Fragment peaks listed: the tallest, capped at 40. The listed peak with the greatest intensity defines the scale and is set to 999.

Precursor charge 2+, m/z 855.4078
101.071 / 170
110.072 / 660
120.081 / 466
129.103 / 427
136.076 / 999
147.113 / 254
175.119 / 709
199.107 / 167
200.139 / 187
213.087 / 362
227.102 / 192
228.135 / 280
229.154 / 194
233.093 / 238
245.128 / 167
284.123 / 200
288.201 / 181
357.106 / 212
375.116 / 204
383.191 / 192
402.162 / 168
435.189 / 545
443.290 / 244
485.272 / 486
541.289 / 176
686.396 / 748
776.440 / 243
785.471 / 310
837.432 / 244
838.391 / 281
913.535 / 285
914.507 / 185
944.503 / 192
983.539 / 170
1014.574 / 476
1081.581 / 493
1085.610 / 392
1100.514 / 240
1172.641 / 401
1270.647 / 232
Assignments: y1 (175.119), y8 (686.396), y9 (785.471), y11 (1014.574), y12 (1085.610), y13 (1172.641), b4 (375.116), b4-H2O (357.106), internal VGA (228.135), imm. Q (101.071), imm. Y (136.076)
Suggested sequence: N(deam)GSDYSATQVGALAGAAR (confidence 85%)
Modifications: deamidation on N1; Mass error: -0.3 ppm; Matched intensity: 38%

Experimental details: Enzyme: trypsin. Instrument for these spectra: Q Exactive.